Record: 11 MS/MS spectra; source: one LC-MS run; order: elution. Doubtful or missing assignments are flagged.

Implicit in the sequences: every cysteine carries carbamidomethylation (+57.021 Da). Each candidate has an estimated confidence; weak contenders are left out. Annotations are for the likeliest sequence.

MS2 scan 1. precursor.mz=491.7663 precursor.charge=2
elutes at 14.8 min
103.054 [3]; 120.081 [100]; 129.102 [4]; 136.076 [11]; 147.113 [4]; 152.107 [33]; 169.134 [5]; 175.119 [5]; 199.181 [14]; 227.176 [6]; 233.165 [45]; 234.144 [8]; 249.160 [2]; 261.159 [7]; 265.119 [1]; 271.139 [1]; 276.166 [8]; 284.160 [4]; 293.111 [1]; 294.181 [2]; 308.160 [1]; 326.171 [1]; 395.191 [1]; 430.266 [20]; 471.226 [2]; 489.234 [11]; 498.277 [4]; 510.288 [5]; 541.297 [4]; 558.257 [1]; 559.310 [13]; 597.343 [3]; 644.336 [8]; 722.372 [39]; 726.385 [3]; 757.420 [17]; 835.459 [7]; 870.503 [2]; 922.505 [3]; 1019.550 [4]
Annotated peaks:
y1 +K: 147.113
y2 +S: 234.144
y3 +K[Crotonyl]: 430.266
y4 +E: 559.310
y5 +Y: 722.372
y6 +L: 835.459
b2 +FL: 261.159
y1-H2O: 129.102
y4-H2O: 541.297
a2: 233.165
int(YE-CO): 265.119
int(K[Crotonyl]S): 284.160
int(YE): 293.111
int(EK[Crotonyl]-H2O): 308.160
int(EK[Crotonyl]): 326.171
int(YEK[Crotonyl]-H2O): 471.226
int(YEK[Crotonyl]): 489.234
F immonium: 120.081
Y immonium: 136.076
Likeliest peptide: FLYEK[Crotonyl]SK
Reliability: 0.99
Bond coverage: 6 of 6

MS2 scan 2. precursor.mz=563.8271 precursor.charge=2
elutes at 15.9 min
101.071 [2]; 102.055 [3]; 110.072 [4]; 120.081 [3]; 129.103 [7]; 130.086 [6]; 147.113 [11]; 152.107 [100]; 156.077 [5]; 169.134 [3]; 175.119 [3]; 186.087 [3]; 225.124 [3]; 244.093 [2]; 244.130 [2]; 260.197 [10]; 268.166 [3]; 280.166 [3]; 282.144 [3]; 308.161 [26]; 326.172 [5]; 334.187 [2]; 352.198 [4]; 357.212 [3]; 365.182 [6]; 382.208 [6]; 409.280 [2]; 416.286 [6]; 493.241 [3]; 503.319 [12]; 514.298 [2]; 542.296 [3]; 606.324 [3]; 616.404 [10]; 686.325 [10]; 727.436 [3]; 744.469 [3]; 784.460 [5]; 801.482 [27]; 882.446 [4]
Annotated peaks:
y1 +K: 147.113
y2 +I: 260.197
y4 +GV: 416.286
y5 +S: 503.319
y6 +L: 616.404
y7 +Q: 744.469
y8 +G: 801.482
b2 +EK[Crotonyl]: 326.172
y1-H2O: 129.103
y1-NH3: 130.086
y7-NH3: 727.436
y8-NH3: 784.460
b2-H2O: 308.161
b3-H2O: 365.182
b4-H2O: 493.241
b5-H2O: 606.324
a1: 102.055
int(GQ): 186.087
int(SGV): 244.130
int(LSGV): 357.212
int(K[Crotonyl]GQ): 382.208
Q immonium: 101.071
Likeliest peptide: EK[Crotonyl]GQLSGVIK
Reliability: 0.99
Bond coverage: 7 of 9

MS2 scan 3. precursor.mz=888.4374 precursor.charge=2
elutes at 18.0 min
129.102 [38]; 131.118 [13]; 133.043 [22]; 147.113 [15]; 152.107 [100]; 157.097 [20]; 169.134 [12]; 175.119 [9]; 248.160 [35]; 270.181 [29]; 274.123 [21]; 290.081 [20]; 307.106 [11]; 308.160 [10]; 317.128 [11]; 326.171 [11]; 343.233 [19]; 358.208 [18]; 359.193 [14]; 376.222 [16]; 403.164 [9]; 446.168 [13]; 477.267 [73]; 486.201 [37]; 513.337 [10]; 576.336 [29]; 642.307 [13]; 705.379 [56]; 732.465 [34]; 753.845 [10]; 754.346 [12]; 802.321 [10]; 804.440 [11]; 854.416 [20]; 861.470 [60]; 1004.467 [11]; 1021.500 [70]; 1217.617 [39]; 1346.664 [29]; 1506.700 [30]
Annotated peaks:
y1 +K: 147.113
y2 +T: 248.160
y3 +Q: 376.222
y4 +T: 477.267
y5 +V: 576.336
y6 +E: 705.379
y7 +V: 804.440
y8 +G: 861.470
y9 +C: 1021.500
y10 +K[Crotonyl]: 1217.617
y11 +E: 1346.664
y12 +C: 1506.700
y12^2: 753.845
b2 +GV: 157.097
b3 +I: 270.181
y3-H2O: 358.208
y3-NH3: 359.193
y9-NH3: 1004.467
a2: 129.102
int(IC): 274.123
int(CE): 290.081
int(EK[Crotonyl]-H2O): 308.160
int(CGV): 317.128
int(EK[Crotonyl]): 326.171
int(ICE): 403.164
int(CGVE): 446.168
int(CEK[Crotonyl]): 486.201
C(cam) immonium: 133.043
y12^2 iso1: 754.346
Likeliest peptide: GVICEK[Crotonyl]CGVEVTQTK
Reliability: 0.99
Bond coverage: 13 of 14

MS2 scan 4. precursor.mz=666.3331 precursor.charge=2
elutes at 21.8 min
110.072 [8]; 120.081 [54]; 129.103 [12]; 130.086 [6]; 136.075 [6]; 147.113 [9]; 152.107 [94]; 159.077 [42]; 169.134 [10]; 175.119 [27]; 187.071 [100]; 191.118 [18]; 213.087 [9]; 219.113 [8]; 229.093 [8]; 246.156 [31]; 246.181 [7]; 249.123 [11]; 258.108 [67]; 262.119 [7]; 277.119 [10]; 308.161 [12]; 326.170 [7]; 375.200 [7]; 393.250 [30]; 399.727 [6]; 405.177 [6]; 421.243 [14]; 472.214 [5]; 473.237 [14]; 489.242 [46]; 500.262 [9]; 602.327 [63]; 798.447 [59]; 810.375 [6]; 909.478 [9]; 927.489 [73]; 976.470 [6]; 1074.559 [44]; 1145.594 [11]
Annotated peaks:
y1 +R: 175.119
y2 +A: 246.156
y3 +E: 375.200
y4 +N: 489.242
y5 +I: 602.327
y6 +K[Crotonyl]: 798.447
y6^2: 399.727
y7 +E: 927.489
y8 +F: 1074.559
y9 +A: 1145.594
b2 +DA: 187.071
b3 +A: 258.108
b4 +F: 405.177
y4-NH3: 472.214
y7-H2O: 909.478
a2: 159.077
int(AF-CO): 191.118
int(AF): 219.113
int(FE-CO): 249.123
int(FE): 277.119
int(EK[Crotonyl]-H2O): 308.161
int(EK[Crotonyl]): 326.170
int(FEK[Crotonyl]): 473.237
F immonium: 120.081
Likeliest peptide: DAAFEK[Crotonyl]INEAR
Reliability: 0.99
Bond coverage: 9 of 10

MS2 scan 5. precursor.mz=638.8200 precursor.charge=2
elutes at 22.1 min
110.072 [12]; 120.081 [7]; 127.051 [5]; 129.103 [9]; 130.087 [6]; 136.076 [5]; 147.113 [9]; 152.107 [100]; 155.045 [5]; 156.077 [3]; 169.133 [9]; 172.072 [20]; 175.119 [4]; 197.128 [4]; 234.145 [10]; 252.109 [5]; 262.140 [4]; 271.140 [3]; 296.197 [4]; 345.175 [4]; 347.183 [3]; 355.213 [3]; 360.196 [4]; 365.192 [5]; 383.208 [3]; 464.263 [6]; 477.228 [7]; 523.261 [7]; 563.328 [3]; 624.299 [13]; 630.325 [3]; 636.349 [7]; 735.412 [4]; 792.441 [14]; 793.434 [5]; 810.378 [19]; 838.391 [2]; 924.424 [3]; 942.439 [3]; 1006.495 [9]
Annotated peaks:
y1 +K: 147.113
y2 +S: 234.145
y4 +NE: 477.228
y5 +F: 624.299
y6 +W: 810.378
y7 +K[Crotonyl]: 1006.495
b2 +GN: 172.072
b3 +V: 271.140
y1-H2O: 129.103
y1-NH3: 130.087
y3-H2O: 345.175
b2-NH3: 155.045
F immonium: 120.081
Likeliest peptide: GNVK[Crotonyl]WFNESK
Reliability: 0.99
Bond coverage: 7 of 9

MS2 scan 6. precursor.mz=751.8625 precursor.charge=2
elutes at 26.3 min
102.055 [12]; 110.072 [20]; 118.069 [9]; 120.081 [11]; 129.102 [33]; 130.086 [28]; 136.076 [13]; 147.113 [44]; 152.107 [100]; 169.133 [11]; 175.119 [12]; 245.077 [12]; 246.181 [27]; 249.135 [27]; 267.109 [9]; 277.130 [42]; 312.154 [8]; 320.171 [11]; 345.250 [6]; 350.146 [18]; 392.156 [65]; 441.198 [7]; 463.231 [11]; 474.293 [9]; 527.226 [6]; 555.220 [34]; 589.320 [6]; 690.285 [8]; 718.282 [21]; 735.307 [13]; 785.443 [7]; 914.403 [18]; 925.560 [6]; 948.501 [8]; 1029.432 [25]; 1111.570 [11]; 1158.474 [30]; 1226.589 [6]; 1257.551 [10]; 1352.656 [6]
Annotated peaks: -
Likeliest peptide: no confident match

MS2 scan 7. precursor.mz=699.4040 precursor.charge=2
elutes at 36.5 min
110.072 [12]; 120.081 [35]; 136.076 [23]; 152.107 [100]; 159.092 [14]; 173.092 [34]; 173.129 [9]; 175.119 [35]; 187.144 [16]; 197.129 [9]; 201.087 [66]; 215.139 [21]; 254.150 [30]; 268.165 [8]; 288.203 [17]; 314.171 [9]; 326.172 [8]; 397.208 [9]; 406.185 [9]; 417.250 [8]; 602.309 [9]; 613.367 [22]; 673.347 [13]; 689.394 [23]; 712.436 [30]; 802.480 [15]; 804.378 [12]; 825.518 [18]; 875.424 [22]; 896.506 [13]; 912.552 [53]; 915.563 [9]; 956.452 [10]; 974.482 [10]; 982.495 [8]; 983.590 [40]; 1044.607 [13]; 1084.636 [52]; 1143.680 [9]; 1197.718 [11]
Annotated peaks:
y1 +R: 175.119
y2 +L: 288.203
y3 +E: 417.250
y4 +K[Crotonyl]: 613.367
y5 +V: 712.436
y6 +L: 825.518
y7 +S: 912.552
y8 +A: 983.590
y9 +T: 1084.636
y10 +I: 1197.718
b2 +AE: 201.087
b3 +I: 314.171
b4-H2O: 397.208
a2: 173.092
int(IT-CO): 187.144
int(IT-H2O): 197.129
int(IT): 215.139
int(K[Crotonyl]E): 326.172
Likeliest peptide: AEITASLVK[Crotonyl]ELR
Reliability: 0.99
Bond coverage: 10 of 11

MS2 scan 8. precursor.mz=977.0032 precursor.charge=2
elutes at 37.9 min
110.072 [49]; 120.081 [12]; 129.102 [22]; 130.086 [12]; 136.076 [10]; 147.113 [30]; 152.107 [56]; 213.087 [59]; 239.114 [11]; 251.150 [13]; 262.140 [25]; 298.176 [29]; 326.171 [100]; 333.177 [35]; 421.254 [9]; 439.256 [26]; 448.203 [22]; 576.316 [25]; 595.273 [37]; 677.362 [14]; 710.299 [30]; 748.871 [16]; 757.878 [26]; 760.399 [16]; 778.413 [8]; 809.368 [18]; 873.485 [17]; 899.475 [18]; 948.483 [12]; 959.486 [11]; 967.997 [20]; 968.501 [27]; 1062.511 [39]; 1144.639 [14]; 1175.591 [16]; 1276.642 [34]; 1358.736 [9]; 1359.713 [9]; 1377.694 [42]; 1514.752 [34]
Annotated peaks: -
Likeliest peptide: no peptide assigned

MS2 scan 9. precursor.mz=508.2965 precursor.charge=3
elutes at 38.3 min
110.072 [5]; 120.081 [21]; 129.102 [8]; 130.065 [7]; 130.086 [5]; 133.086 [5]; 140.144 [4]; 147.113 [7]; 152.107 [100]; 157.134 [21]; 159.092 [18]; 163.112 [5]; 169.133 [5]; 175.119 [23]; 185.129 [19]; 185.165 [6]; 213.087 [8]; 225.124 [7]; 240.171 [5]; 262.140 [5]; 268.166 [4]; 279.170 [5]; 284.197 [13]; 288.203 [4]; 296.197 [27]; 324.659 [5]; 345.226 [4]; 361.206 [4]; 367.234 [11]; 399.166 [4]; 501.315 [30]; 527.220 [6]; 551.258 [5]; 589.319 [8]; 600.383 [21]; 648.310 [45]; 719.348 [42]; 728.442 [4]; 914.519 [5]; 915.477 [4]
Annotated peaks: -
Likeliest peptide: unidentified

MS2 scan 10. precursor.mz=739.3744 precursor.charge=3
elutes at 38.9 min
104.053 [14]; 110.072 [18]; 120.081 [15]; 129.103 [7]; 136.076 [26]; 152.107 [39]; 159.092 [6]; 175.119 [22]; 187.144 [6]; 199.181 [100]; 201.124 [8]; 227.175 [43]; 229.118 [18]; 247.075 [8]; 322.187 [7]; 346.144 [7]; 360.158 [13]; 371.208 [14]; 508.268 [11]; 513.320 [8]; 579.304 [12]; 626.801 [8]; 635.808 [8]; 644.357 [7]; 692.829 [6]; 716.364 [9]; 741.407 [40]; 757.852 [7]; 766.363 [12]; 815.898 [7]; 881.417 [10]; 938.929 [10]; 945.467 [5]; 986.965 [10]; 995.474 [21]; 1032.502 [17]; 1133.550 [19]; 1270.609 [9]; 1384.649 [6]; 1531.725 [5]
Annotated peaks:
y1 +R: 175.119
y2 +F: 322.187
y3 +W: 508.268
y4 +A: 579.304
y5 +H: 716.364
y7 +TQ: 945.467
y8 +S: 1032.502
y9 +T: 1133.550
y10 +H: 1270.609
y10^2: 635.808
y11 +N: 1384.649
y11^2: 692.829
y12 +F: 1531.725
y12^2: 766.363
y13^2 +V: 815.898
y14^2 +M: 881.417
y15^2 +D: 938.929
y16^2 +L: 995.474
b2 +II: 227.175
y10-H2O^2: 626.801
y12-NH3^2: 757.852
y16-NH3^2: 986.965
a2: 199.181
int(LD-CO): 201.124
int(LD): 229.118
int(DM): 247.075
int(DMV): 346.144
int(LDM): 360.158
M immonium: 104.053
H immonium: 110.072
F immonium: 120.081
W immonium: 159.092
Likeliest peptide: IILDMVFNHTSTQHAWFR
Reliability: 0.99
Bond coverage: 15 of 17

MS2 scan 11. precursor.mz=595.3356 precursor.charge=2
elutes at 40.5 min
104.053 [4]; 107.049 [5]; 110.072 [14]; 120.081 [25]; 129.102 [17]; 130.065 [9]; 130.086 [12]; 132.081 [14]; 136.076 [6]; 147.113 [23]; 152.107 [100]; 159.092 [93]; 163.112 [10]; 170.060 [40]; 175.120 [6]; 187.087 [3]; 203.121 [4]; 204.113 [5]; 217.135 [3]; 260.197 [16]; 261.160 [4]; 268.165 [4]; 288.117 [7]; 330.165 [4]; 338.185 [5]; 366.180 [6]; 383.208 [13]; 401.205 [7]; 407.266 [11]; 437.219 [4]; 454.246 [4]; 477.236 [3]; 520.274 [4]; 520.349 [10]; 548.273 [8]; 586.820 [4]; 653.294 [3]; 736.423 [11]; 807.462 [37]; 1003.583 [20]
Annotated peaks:
y1 +K: 147.113
y2 +L: 260.197
y3 +F: 407.266
y4 +L: 520.349
y6 +TD: 736.423
y7 +A: 807.462
y8 +K[Crotonyl]: 1003.583
b2 +WK[Crotonyl]: 383.208
b3 +A: 454.246
y1-H2O: 129.102
y1-NH3: 130.086
b2-NH3: 366.180
b3-NH3: 437.219
b5-NH3: 653.294
precursor-NH3^2: 586.820
int(LF): 261.160
int(K[Crotonyl]A): 268.165
int(ATD): 288.117
int(TDL): 330.165
int(ATDL): 401.205
int(TDLF): 477.236
F immonium: 120.081
W immonium: 159.092
Likeliest peptide: WK[Crotonyl]ATDLFLK
Reliability: 0.99
Bond coverage: 7 of 8

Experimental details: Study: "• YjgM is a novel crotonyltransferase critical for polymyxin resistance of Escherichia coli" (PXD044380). The sample is from Escherichia coli. Sample conditions: material: whole-cell protein; genotype: wild type; extract: crotonyl-lysine peptide enrichment. Protease for the digest: trypsin. The spectra come from Q Exactive, and fragmentation was by HCD.